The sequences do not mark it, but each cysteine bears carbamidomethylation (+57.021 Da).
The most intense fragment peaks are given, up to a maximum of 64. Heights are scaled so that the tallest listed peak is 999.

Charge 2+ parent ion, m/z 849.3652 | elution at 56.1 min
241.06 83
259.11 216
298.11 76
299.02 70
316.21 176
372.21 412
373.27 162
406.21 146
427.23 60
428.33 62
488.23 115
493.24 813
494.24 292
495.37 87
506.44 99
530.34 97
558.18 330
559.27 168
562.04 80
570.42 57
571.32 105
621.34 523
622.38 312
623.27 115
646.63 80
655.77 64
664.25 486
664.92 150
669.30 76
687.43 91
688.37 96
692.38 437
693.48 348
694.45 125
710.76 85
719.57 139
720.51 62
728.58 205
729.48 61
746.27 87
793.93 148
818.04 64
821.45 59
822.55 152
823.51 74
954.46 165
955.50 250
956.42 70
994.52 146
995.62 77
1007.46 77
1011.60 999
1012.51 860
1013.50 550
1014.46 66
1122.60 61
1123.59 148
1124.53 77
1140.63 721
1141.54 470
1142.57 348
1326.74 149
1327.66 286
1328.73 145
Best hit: (ac)-AEEWEGDFAKSCAR
Certainty: 0.99
Modifications: acetylation on the N-terminus; Formula: C72H104N20O26S; Mass error: +0.4 ppm; Intensity explained: 54%; Backbone bonds with an ion: 9 of 13; Species: Sus scrofa; Measured neutral mass: 1696.716 Da
Fragment annotation:
241.06 83 none
259.11 216 none
298.11 76 none
299.02 70 none
316.21 176 none
372.21 412 b3
373.27 162 none
406.21 146 y3
427.23 60 none
428.33 62 none
488.23 115 none
493.24 813 y4
494.24 292 y4 M+1
495.37 87 none
506.44 99 y9++
530.34 97 a4
558.18 330 b4
559.27 168 none
562.04 80 none
570.42 57 none
571.32 105 none
621.34 523 y5
622.38 312 none
623.27 115 none
646.63 80 none
655.77 64 none
664.25 486 y11++
664.92 150 none
669.30 76 b5-H2O
687.43 91 b5
688.37 96 none
692.38 437 y6
693.48 348 none
694.45 125 none
710.76 85 none
719.57 139 y12-H2O++
720.51 62 none
728.58 205 y12++
729.48 61 none
746.27 87 none
793.93 148 none
818.04 64 none
821.45 59 y7-H2O
822.55 152 none
823.51 74 none
954.46 165 y8
955.50 250 none
956.42 70 none
994.52 146 y9-NH3
995.62 77 y9-NH3 M+1
1007.46 77 none
1011.60 999 y9
1012.51 860 none
1013.50 550 none
1014.46 66 none
1122.60 61 y10-H2O
1123.59 148 y10-NH3
1124.53 77 y10-NH3 M+1
1140.63 721 y10
1141.54 470 y10 M+1
1142.57 348 none
1326.74 149 y11
1327.66 286 none
1328.73 145 none

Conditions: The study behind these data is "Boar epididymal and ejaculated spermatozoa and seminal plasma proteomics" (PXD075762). The sample comes from Sus scrofa domesticus. Recorded for this sample: strain: Pietrain; material: epididymal spermatozoa; health: mature fertile; fraction: gel band 15; extract: SDS extraction, SDS-PAGE in-gel tryptic digest. Proteins were proteolysed with trypsin. Fragmentation by CID; spectra measured on LTQ Orbitrap Velos. Fragment m/z values are accurate only to about 0.5.